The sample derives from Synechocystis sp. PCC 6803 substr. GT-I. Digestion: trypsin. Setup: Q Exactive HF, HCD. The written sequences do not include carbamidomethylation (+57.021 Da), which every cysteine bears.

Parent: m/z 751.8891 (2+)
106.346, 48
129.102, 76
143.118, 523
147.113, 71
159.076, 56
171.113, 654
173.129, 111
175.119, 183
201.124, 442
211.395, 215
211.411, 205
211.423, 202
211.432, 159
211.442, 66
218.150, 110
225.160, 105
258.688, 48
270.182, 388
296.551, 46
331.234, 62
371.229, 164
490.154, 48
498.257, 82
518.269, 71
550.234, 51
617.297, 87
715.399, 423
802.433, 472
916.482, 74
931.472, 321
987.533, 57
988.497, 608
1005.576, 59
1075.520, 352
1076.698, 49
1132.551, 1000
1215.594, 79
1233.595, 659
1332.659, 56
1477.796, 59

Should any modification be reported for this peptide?
No, there is none to report.

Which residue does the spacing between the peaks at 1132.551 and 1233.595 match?
Observed difference: 101.044. Matching residue: threonine (T). Residue mass: 101.048.

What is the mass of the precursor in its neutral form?
(m/z − 1.00728) × 2 = 1501.764 Da.

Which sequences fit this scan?
GIVTGSGESPSAELAK [99%]

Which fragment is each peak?
| m/z | ion |
|---|---|
| 129.10 | y1-H2O |
| 143.12 | a2 |
| 147.11 | y1 |
| 159.08 | internal-TG |
| 171.11 | b2 |
| 201.12 | y2-NH3 |
| 218.15 | y2 |
| 270.18 | b3 |
| 331.23 | y3 |
| 371.23 | b4 |
| 498.26 | internal-PSAEL |
| 617.30 | y13++ |
| 715.40 | y7 |
| 802.43 | y8 |
| 931.47 | y9 |
| 988.50 | y10 |
| 1075.52 | y11 |
| 1132.55 | y12 |
| 1215.59 | y13-H2O |
| 1233.60 | y13 |
| 1332.66 | y14 |